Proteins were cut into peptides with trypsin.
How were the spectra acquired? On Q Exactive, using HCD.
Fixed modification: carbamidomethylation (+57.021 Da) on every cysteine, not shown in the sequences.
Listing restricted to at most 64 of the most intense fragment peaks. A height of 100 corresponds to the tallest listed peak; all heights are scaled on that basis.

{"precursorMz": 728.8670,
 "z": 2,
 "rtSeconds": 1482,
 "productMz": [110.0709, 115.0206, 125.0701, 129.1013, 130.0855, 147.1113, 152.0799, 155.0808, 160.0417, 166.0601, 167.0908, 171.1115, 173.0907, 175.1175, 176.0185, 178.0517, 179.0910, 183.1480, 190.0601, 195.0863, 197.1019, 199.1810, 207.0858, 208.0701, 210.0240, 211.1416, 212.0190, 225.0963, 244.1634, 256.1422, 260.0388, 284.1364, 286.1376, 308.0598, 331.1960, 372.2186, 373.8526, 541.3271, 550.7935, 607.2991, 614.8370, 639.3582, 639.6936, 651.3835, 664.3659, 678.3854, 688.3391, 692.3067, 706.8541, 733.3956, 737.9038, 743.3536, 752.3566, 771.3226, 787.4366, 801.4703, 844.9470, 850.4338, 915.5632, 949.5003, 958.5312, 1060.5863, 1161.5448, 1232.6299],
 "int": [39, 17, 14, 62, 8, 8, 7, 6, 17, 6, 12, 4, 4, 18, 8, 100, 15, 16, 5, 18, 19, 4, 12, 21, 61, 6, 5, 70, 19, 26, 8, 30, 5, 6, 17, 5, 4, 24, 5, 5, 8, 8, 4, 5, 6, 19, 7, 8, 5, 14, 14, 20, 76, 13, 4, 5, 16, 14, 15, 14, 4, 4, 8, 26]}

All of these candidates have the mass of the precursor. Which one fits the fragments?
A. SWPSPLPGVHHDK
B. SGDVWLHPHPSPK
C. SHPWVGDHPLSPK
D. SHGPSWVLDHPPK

C (SHPWVGDHPLSPK). b and y ion matches: 1 for A, 4 for B, 10 for C and 5 for D.

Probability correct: 99%
Interpreted peaks: {"110.0709": "imm H", "129.1013": "y1-H2O", "130.0855": "y1-NH3", "147.1113": "y1", "197.1019": "a2", "207.0858": "b2-H2O", "225.0963": "b2", "244.1634": "y2", "331.1960": "y3", "541.3271": "y5", "607.2991": "b5", "678.3854": "y6", "692.3067": "internal PWVGDH", "850.4338": "y8", "949.5003": "y9", "1232.6299": "y11"}